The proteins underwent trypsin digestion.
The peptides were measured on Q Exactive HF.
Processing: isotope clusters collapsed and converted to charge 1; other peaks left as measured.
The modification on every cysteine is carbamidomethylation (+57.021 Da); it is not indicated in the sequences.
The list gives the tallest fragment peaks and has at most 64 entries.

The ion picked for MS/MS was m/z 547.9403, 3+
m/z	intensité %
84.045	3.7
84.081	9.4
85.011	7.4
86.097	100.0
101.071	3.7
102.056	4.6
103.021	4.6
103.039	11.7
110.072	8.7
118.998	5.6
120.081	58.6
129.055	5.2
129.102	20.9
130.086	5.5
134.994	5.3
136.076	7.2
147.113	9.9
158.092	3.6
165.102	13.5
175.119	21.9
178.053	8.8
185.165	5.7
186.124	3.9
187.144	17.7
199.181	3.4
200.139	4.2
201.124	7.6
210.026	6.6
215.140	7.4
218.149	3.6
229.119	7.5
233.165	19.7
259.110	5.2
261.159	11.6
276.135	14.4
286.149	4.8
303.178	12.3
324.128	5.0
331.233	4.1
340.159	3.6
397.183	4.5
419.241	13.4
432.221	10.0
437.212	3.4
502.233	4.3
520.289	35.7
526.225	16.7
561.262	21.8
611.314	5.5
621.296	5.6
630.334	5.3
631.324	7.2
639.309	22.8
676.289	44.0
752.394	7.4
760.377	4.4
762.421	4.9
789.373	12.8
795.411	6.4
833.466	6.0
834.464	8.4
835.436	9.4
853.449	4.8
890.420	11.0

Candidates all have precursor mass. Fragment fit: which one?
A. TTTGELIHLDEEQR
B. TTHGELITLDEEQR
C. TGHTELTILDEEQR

TTHGELITLDEEQR, labeled B.

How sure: very strong, 99%
Peak assignments: [(175.119, "y1"), (303.178, "y2"), (432.221, "y3"), (561.262, "y4"), (676.289, "y5"), (789.373, "y6"), (890.420, "y7"), (340.159, "b3"), (397.183, "b4"), (526.225, "b5"), (639.309, "b6"), (752.394, "b7"), (853.449, "b8"), (158.092, "y1-NH3"), (286.149, "y2-NH3"), (621.296, "b6-H2O"), (835.436, "b8-H2O"), (611.314, "a6"), (187.144, "internal IT-CO"), (201.124, "internal LD-CO"), (215.140, "internal IT"), (229.119, "internal LD"), (324.128, "internal HGE"), (437.212, "internal HGEL"), (84.045, "Imm-E-H2O"), (86.097, "Imm-L/I"), (101.071, "Imm-Q"), (102.056, "Imm-E"), (110.072, "Imm-H")]